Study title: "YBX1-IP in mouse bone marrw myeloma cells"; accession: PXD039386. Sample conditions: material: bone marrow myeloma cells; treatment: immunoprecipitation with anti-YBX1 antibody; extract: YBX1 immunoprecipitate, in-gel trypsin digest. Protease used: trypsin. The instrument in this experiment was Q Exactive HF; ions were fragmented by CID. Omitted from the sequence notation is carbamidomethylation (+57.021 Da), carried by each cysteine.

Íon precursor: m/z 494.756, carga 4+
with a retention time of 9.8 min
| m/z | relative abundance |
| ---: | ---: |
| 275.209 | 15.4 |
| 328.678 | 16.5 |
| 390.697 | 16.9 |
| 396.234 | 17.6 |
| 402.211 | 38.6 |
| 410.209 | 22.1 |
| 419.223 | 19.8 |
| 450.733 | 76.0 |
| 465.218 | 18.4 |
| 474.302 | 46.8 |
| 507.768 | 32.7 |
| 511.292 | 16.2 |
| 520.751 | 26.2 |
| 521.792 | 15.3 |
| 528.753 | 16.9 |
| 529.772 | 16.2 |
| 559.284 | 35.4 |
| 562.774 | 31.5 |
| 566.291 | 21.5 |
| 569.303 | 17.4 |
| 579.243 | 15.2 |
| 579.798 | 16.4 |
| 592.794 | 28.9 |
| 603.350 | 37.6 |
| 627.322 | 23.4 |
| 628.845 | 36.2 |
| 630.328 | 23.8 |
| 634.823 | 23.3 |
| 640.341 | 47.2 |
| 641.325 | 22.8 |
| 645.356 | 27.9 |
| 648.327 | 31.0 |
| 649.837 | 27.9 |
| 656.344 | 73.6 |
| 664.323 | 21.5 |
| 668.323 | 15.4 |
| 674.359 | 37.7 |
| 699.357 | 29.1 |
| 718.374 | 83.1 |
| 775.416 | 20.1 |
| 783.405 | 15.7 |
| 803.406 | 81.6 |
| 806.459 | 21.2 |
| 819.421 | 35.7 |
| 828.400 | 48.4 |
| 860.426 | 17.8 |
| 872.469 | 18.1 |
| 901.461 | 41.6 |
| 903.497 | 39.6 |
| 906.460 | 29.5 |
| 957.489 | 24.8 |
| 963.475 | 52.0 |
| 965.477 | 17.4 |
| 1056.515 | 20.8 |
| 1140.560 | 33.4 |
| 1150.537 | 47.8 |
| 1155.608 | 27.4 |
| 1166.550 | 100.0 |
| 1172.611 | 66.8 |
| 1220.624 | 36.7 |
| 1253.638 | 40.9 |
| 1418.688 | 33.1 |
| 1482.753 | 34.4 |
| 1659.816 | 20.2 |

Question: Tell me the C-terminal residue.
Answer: Lysine, symbol K.

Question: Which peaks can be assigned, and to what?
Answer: 275.209 is y2; 474.302 is y4; 603.350 is y5; 718.374 is y6; 819.421 is y7; 410.209 is y7++; 906.460 is y8; 963.475 is y9; 511.292 is b4; 674.359 is b5; 803.406 is b6; 402.211 is b6++; 450.733 is b7++; 529.772 is y10-H2O++; 1155.608 is y11-H2O; 901.461 is y16-H2O++; 656.344 is b5-H2O; 328.678 is b5-H2O++; 1140.560 is b10-NH3; 775.416 is a6

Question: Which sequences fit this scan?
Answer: RKPEYEPIGSTDEAQKK (firm)

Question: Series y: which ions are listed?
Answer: y2, y4, y5, y6, y7, y8 and y9.

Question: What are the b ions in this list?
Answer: b4, b5, b6 and b7.